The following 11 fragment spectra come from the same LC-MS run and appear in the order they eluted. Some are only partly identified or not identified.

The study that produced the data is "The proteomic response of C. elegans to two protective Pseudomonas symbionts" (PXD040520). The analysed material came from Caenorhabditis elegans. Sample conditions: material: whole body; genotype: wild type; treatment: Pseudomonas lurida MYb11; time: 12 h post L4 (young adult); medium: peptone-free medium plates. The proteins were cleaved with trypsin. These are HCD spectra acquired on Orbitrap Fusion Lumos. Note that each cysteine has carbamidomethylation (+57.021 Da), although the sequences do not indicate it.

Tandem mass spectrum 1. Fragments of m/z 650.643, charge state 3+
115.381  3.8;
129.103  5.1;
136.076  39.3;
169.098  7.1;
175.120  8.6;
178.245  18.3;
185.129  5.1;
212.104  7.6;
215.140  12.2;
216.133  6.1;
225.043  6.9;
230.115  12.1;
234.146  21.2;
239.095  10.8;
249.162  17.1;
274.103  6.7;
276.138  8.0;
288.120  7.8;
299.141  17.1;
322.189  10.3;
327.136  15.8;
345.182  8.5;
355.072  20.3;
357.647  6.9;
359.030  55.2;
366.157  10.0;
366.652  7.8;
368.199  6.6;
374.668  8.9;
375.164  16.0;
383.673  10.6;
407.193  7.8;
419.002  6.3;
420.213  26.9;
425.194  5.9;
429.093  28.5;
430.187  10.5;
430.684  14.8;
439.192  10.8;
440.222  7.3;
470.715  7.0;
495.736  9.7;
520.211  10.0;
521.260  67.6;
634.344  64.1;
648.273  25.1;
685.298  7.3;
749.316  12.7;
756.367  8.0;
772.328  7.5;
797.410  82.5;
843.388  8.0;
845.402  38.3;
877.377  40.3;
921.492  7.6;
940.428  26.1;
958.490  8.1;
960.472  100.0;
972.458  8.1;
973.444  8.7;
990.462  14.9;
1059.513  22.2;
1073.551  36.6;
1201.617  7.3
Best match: M[Oxidation]KEN[Deamidated]QTQIYYITGESK, 0.95
Chemical formula: C84H132N20O31S; Organism: Caenorhabditis elegans; Neutral mass: 1948.907 Da
Peaks accounted for: 129.10 is y1-H2O | 136.08 is imm. Y | 212.10 is internal QT-H2O | 215.14 is internal IT | 216.13 is y2-H2O | 230.12 is internal QT | 234.15 is y2 | 274.10 is internal GES | 276.14 is b2 | 288.12 is internal TGE | 299.14 is internal YY-CO | 327.14 is internal YY | 345.18 is y3-H2O | 366.16 is b6-H2O²⁺ | 366.65 is b6-NH3²⁺ | 375.16 is b6²⁺ | 420.21 is y4 | 430.19 is b7-H2O²⁺ | 439.19 is b7²⁺ | 440.22 is internal IYY | 495.74 is b8²⁺ | 520.21 is b4 | 521.26 is y5 | 634.34 is y6 | 648.27 is b5 | 749.32 is b6 | 797.41 is y7 | 877.38 is b7 | 960.47 is y8 | 972.46 is b8-H2O | 973.44 is b8-NH3 | 990.46 is b8 | 1073.55 is y9 | 1201.62 is y10

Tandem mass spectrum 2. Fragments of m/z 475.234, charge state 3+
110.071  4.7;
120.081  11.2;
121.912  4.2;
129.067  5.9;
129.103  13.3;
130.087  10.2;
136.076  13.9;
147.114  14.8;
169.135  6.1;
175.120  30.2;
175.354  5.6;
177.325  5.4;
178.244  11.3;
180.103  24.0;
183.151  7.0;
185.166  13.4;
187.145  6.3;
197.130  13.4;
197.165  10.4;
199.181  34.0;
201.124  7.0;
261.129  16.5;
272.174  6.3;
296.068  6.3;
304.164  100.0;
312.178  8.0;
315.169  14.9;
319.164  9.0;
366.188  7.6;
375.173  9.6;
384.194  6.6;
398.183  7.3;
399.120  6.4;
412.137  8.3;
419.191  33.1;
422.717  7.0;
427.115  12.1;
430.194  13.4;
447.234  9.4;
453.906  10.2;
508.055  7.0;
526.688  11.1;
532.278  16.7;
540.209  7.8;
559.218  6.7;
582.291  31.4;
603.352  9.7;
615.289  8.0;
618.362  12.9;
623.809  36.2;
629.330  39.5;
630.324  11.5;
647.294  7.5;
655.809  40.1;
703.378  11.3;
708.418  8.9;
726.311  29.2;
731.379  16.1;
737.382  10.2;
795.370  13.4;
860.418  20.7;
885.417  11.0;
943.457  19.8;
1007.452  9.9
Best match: IM[Oxidation]NVIGEPIDER, carrying a sodium ion in place of a proton (+21.982 Da) at an undetermined site, 0.90
Organism: Caenorhabditis elegans; Neutral mass: 1422.680 Da
Peaks accounted for: 175.12 is y1 | 197.13 is b2-CH4SO | 261.13 is b2 | 304.16 is y2 | 315.17 is y5²⁺ | 375.17 is b3 | 419.19 is y3 | 453.91 is p-CH4SO³⁺ | 532.28 is y4 | 582.29 is y10²⁺ | 623.81 is y11-CH4SO²⁺ | 629.33 is y5 | 647.29 is y11-NH3²⁺ | 655.81 is y11²⁺ | 731.38 is b7-CH4SO | 795.37 is b7

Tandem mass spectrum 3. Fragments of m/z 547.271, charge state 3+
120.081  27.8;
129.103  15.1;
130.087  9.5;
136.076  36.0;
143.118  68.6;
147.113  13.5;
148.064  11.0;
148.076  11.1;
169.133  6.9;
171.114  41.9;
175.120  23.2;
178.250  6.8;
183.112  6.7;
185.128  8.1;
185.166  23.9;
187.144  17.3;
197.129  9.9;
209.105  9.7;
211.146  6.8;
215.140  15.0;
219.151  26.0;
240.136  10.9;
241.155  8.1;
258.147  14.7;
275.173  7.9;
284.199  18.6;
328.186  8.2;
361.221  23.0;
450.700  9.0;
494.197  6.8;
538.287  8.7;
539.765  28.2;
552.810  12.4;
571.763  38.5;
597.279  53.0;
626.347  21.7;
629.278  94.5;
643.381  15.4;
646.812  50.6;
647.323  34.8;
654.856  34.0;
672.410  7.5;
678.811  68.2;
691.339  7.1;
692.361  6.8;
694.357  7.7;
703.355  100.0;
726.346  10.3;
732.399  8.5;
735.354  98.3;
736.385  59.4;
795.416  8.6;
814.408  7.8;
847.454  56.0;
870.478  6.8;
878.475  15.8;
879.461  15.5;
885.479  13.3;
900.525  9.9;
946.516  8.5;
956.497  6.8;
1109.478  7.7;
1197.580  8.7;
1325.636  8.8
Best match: AVLVDLEP[Oxidation]GTMDSVR with a sodium ion in place of a proton (+21.982 Da); the site is not settled, 0.75 / AVLVDLEPGTM[Oxidation]DSVR and a sodium ion in place of a proton (+21.982 Da), position not fixed by the fragments, 0.10
Neutral mass: 1638.791 Da
Peaks accounted for, assuming the first: 143.12 is a2 | 171.11 is b2 | 175.12 is y1 | 284.20 is b3 | 328.19 is internal LVD | 361.22 is y3 | 450.70 is y8²⁺ | 571.76 is y10²⁺ | 629.28 is y5 | 678.81 is y12²⁺ | 726.35 is y13-H2O²⁺ | 735.35 is y13²⁺

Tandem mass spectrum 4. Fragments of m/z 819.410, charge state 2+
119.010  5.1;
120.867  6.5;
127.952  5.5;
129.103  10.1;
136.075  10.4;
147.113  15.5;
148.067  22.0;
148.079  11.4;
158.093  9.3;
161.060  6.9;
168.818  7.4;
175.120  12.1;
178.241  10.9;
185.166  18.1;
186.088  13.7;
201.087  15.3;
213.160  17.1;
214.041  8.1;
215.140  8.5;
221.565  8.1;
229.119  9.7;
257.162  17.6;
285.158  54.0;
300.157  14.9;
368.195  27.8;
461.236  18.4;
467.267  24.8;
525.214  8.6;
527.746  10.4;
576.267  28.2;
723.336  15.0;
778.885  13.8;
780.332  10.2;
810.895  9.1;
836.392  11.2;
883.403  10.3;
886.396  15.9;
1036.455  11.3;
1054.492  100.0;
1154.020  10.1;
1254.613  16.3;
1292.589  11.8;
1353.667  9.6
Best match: NAVVTVPAYFN[Deamidated]DAQK, 0.99
Chemical formula: C74H112N18O24; Organism: Caenorhabditis elegans; Neutral mass: 1636.805 Da
Peaks accounted for: 129.10 is y1-H2O | 136.08 is imm. Y | 147.11 is y1 | 158.09 is a2 | 186.09 is b2 | 257.16 is a3 | 285.16 is b3 | 461.24 is y4 | 467.27 is b5-H2O | 527.75 is y9²⁺ | 576.27 is y5 | 723.34 is y6 | 810.90 is p-NH3²⁺ | 886.40 is y7 | 1054.49 is y9 | 1254.61 is y11 | 1353.67 is y12

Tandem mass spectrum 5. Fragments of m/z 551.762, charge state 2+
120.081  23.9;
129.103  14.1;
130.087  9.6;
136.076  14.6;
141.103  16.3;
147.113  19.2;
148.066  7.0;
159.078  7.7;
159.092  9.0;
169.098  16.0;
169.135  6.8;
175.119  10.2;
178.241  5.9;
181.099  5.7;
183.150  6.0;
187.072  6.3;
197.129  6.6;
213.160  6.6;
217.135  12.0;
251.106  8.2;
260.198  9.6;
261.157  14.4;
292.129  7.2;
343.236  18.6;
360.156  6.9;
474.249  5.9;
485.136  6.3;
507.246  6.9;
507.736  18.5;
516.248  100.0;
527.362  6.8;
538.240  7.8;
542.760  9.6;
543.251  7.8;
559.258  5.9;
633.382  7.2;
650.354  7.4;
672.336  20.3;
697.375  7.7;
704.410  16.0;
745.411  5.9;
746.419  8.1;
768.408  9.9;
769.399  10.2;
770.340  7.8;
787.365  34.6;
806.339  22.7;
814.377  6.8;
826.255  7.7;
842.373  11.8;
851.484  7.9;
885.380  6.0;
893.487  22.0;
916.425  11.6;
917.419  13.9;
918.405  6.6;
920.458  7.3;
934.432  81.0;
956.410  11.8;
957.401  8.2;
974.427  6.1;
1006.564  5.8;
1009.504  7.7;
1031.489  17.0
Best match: APFDLFENK, carrying a sodium ion in place of a proton (+21.982 Da) at an undetermined site, 0.90
Organism: Caenorhabditis elegans; Neutral mass: 1101.509 Da
Peaks accounted for: 120.08 is imm. F | 129.10 is y1-H2O | 130.09 is y1-NH3 | 141.10 is a2 | 147.11 is y1 | 169.10 is b2 | 261.16 is y2 | 360.16 is internal PFD | 507.25 is y8-H2O²⁺ | 507.74 is y8-NH3²⁺ | 516.25 is y8²⁺ | 542.76 is p-H2O²⁺ | 543.25 is p-NH3²⁺ | 559.26 is y4 | 672.34 is y5 | 770.34 is y6-NH3 | 787.37 is y6 | 814.38 is a7 | 842.37 is b7 | 916.43 is y7-H2O | 934.43 is y7 | 956.41 is b8 | 1031.49 is y8

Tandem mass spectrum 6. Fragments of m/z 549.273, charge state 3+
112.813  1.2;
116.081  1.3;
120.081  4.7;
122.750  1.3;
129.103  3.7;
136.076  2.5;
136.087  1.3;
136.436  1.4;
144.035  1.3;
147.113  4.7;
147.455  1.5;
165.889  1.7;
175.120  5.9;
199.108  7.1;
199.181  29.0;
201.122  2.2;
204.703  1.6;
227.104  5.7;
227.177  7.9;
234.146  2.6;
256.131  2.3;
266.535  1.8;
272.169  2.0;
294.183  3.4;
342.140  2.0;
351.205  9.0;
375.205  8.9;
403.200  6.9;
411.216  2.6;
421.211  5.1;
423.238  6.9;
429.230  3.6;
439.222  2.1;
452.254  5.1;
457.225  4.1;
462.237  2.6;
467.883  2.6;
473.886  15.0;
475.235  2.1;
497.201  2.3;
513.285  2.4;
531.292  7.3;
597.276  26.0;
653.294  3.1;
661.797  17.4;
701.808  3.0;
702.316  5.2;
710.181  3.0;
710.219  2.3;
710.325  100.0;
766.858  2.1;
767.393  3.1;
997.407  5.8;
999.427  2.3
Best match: IIPEFMIQGGDFTR and a sodium ion in place of a proton (+21.982 Da), position not fixed by the fragments, 0.40
Neutral mass: 1644.797 Da
Peaks accounted for: 120.08 is imm. F | 175.12 is y1 | 199.11 is internal PE-CO | 199.18 is a2 | 227.10 is internal PE | 227.18 is b2 | 423.24 is y3 | 473.89 is y12³⁺ | 597.28 is y10²⁺ | 661.80 is y11²⁺ | 701.81 is y12-NH3²⁺ | 710.33 is y12²⁺

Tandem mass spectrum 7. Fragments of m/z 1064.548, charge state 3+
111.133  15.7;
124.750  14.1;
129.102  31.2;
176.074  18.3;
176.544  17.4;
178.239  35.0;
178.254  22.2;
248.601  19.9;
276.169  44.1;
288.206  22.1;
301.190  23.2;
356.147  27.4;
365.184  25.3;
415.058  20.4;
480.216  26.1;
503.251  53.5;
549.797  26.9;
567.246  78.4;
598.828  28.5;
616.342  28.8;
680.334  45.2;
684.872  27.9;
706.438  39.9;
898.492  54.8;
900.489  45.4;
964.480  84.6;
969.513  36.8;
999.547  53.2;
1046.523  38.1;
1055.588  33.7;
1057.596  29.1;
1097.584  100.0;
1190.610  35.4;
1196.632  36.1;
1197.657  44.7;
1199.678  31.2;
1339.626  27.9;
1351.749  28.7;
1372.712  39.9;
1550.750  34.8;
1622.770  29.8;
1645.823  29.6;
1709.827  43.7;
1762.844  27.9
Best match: KVTTPEEIAQVATISAN[Deamidated]GDTVVGNLISDAM[Oxidation]K at M+2, 0.90
Chemical formula: C135H229N35O51S; Organism: Caenorhabditis elegans; Neutral mass: 3190.622 Da (M+2 peak)
Peaks accounted for: 129.10 is y1-H2O | 301.19 is y3-CH4SO | 356.15 is internal PEE | 365.18 is y3 | 480.22 is y4 | 567.25 is y5 | 598.83 is b11²⁺ | 680.33 is y6 | 684.87 is b13²⁺ | 898.49 is b8 | 964.48 is y9 | 969.51 is b9 | 999.55 is y10-CH4SO | 1046.52 is y10-NH3 | 1097.58 is b10 | 1190.61 is b24-NH3²⁺ | 1196.63 is b11 | 1550.75 is y15

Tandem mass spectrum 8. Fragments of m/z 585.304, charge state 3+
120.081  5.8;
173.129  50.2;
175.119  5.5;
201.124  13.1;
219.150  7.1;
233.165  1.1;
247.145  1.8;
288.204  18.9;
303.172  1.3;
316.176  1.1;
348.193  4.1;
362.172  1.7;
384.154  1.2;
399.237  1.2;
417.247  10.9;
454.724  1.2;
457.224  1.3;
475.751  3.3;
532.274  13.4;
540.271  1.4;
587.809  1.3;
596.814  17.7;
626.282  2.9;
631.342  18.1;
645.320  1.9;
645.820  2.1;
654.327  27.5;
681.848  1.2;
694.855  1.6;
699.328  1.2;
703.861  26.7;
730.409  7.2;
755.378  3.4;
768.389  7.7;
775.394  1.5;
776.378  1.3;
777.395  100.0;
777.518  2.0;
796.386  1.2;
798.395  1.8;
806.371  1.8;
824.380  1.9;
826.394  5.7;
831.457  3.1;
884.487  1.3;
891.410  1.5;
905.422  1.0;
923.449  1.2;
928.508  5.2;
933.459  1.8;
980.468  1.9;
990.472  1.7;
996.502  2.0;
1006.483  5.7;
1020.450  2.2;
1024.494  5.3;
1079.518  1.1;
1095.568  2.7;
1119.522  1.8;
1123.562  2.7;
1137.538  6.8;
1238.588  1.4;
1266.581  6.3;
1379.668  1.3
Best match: SIFVDLEPTVVDEIR + a sodium ion in place of a proton (+21.982 Da) (site open), 0.90
Neutral mass: 1752.890 Da
Peaks accounted for: 120.08 is imm. F | 173.13 is a2 | 175.12 is y1 | 201.12 is b2 | 219.15 is internal FV-CO | 247.15 is internal FV | 288.20 is y2 | 316.18 is y5²⁺ | 348.19 is b3 | 362.17 is internal FVD | 399.24 is y3-H2O | 417.25 is y3 | 532.27 is y4 | 540.27 is y9²⁺ | 587.81 is y10-H2O²⁺ | 596.81 is y10²⁺ | 631.34 is y5 | 645.32 is y11-H2O²⁺ | 645.82 is y11-NH3²⁺ | 654.33 is y11²⁺ | 694.86 is y12-H2O²⁺ | 703.86 is y12²⁺ | 730.41 is y6 | 768.39 is y13-H2O²⁺ | 777.40 is y13²⁺ | 826.39 is b7 | 831.46 is y7 | 923.45 is b8 | 928.51 is y8 | 996.50 is a9 | 1006.48 is b9-H2O | 1024.49 is b9 | 1079.52 is y9 | 1095.57 is a10 | 1123.56 is b10

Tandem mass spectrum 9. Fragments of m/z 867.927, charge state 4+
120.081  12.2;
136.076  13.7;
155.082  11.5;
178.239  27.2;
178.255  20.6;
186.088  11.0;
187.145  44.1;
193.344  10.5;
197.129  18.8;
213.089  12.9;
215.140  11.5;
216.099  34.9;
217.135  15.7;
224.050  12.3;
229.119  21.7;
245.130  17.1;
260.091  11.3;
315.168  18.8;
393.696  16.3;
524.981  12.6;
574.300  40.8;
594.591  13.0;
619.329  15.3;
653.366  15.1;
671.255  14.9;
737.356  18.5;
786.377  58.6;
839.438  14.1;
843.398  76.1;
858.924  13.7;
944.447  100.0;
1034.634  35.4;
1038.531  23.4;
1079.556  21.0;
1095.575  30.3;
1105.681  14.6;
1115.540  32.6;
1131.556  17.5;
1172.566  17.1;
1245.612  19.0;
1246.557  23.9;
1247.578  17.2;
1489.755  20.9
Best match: TLDDDEPVVFDIVEGLKGPEAANVTGPDGENVR at M+1, 0.60
Neutral mass: 3467.679 Da (M+1 peak)
Peaks accounted for: 120.08 is imm. F | 155.08 is internal GP | 186.09 is internal AN | 187.15 is a2 | 197.13 is b2-H2O | 213.09 is internal PD | 215.14 is b2 | 229.12 is internal LD | 315.17 is internal NVT | 393.70 is y7²⁺ | 574.30 is y5 | 671.26 is b6-H2O | 786.38 is y7 | 843.40 is y8 | 944.45 is y9 | 1246.56 is b11

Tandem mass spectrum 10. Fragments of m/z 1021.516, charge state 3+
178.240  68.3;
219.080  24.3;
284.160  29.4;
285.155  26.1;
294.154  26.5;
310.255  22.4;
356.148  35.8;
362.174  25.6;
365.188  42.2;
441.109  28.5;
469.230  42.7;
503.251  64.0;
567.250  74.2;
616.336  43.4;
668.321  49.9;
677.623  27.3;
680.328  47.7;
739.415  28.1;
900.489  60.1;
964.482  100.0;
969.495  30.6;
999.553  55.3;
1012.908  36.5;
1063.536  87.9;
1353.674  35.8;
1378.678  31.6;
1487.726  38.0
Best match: VTTPEEIAQVATISAN[Deamidated]GDTVVGNLISDAM[Oxidation]K at M+1, 0.85
Chemical formula: C129H217N33O50S; Organism: Caenorhabditis elegans; Neutral mass: 3061.526 Da (M+1 peak)
Peaks accounted for: 284.16 is b3-H2O | 285.16 is internal GNL | 294.15 is y2 | 356.15 is internal PEE | 365.19 is y3 | 469.23 is internal PEEI | 503.25 is y5-CH4SO | 567.25 is y5 | 616.34 is y6-CH4SO | 680.33 is y6 | 900.49 is y9-CH4SO | 964.48 is y9 | 969.50 is b9 | 999.55 is y10-CH4SO | 1063.54 is y10 | 1378.68 is y13

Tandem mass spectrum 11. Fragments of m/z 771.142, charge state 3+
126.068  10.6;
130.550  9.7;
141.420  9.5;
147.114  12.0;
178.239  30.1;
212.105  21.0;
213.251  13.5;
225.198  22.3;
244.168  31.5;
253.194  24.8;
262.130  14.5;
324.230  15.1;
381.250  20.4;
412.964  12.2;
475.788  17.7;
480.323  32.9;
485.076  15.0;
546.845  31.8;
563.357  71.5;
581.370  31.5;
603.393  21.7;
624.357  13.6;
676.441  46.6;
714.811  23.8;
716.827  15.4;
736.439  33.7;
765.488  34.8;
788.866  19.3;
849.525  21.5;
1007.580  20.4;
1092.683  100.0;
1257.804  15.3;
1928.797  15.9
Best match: [Delta:H(2)C(2)]-LLAGVTIAQGGVLPNIQAVLLPK, 0.90
Neutral mass: 2310.404 Da
Peaks accounted for: 147.11 is y1 | 212.11 is internal PN | 225.20 is a2 | 244.17 is y2 | 253.19 is b2 | 324.23 is b3 | 381.25 is b4 | 480.32 is b5 | 546.85 is y10²⁺ | 563.36 is b6-H2O | 581.37 is b6 | 603.39 is y11²⁺ | 676.44 is b7-H2O | 765.49 is b8 | 1007.58 is b11 | 1092.68 is y10